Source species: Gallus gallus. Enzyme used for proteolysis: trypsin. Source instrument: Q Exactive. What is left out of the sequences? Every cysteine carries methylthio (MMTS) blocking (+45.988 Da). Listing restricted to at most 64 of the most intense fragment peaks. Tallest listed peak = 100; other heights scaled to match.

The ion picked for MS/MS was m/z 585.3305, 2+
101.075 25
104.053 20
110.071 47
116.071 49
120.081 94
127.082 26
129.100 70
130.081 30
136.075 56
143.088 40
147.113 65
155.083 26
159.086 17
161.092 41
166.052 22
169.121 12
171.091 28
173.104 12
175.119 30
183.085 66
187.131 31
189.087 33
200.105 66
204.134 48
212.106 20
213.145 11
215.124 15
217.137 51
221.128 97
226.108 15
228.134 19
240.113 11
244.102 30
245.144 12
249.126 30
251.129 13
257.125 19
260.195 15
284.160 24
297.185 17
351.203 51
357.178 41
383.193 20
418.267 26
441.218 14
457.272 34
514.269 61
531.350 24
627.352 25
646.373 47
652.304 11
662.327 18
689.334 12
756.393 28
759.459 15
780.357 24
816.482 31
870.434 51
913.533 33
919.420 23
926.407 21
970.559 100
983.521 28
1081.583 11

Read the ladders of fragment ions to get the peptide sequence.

The precursor's neutral mass is 1168.646 Da, given m/z 585.3305 and charge 2+.

In the y series, reading runs from the C-terminus and begins at water plus a proton (19.018):
y1 147.113: +128.095 = K
y2 260.195: +113.082 = L/I
y4 418.267: +158.072 = a mass that would fit A + S, or G + T
y5 531.350: +113.083 = L/I
y6 646.373: +115.023 = D
y7 759.459: +113.086 = L/I
y8 816.482: +57.023 = G
y9 913.533: +97.051 = P
y10 970.559: +57.026 = G
Step from the last y ion to MH+: 199.09 = a mass that would fit A + Q

Starting from a proton (1.007), the b series reads from the N-terminus:
b2 200.105: +199.098 = a mass that would fit A + Q
b3 257.125: +57.020 = G

From these steps alone: (199.098 Da)GPGLDL(158.072 Da)LK. L is written for L/I.

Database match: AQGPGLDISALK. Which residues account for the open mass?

Gap 199.098 -> AQ (199.096)
Gap 158.072 -> SA (158.069)
Calculated mass 1168.645 Da; observed 1168.646 Da.

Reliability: 99%
Peak labels: [(147.11, "y1"), (200.11, "b2"), (257.13, "b3"), (260.20, "y2"), (383.19, "int(PGLD)"), (418.27, "y4"), (457.27, "y9++"), (531.35, "y5"), (646.37, "y6"), (759.46, "y7"), (816.48, "y8"), (913.53, "y9"), (970.56, "y10"), (1081.58, "y11-NH3")]